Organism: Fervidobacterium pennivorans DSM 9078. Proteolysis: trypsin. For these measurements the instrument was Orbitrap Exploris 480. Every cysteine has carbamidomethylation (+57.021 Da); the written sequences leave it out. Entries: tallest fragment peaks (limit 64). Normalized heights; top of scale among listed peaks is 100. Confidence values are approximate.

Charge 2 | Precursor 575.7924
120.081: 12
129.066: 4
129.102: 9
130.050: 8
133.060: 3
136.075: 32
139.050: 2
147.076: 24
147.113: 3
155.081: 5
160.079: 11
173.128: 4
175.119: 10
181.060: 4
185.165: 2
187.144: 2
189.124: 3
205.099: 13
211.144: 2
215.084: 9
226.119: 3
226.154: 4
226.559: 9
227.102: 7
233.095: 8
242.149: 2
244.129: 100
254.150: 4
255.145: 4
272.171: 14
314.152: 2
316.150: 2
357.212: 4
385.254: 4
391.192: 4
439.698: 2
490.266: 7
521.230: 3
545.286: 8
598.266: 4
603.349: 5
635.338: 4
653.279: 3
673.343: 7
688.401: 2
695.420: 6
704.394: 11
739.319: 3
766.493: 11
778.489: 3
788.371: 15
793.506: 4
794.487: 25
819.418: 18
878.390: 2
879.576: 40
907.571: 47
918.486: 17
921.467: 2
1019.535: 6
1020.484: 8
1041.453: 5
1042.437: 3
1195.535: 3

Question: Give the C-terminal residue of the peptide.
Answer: R, that is, arginine.

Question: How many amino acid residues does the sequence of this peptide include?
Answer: Peptide length = 10 residues.

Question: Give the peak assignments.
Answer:
y1: 175.119
a2: 205.099
b2-H2O: 215.084
b2: 233.095
b3-H2O: 314.152
y3: 391.192
y4: 490.266
y5: 603.349
y6: 704.394
y7: 819.418
y8: 918.486
y9: 1019.535

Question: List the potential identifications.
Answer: MTVDTIVSER
P(correct): 99%

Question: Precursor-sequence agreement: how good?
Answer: Calculation gives m/z 575.7923, hence an error of +0.2 ppm.

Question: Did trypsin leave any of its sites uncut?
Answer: It has none.

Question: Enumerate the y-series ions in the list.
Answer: y1, y3, y4, y5, y6, y7, y8 and y9.

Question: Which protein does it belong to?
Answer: Beta-glucosidase-like glycosyl hydrolase (Ferpe_0440, H9UAN7), residues 176 to 185.